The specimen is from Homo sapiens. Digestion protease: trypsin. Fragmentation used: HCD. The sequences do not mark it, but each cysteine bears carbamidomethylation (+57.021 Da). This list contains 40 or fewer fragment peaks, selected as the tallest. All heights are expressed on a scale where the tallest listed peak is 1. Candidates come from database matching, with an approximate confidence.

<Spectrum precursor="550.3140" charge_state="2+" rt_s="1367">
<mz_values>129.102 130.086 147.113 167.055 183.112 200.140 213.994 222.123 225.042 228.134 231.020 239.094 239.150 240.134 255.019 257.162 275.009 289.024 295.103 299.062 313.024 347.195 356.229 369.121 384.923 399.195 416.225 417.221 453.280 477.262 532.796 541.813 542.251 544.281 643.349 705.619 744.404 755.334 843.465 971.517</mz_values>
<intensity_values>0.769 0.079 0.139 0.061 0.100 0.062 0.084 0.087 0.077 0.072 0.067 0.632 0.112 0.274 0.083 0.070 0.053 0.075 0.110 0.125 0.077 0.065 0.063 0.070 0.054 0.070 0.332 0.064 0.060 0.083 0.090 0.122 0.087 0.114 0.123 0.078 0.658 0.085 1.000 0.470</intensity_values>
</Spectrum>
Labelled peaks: 416.225: y(4) | 544.281: y(5) +Q | 643.349: y(6) +V | 744.404: y(7) +T | 843.465: y(8) +V | 971.517: y(9) +Q | 257.162: b(2) +KQ | 356.229: b(3) +V | 399.195: y(4)-NH3 | 477.262: y(9)-H2O^2 | 239.150: b(2)-H2O | 240.134: b(2)-NH3 | 200.140: QV-CO internal | 228.134: QV internal
Proposed peptide: KQVTVQPGSR
Estimated confidence: 0.99
Formula: C46H82N16O15
Theoretical neutral mass: 1098.6146 Da
Mass error: -1.0 ppm
Intensity explained: 51%
Bonds covered: 6 of 9
Observed mass: 1098.613 Da
Residues the ladder does not order: P7-R10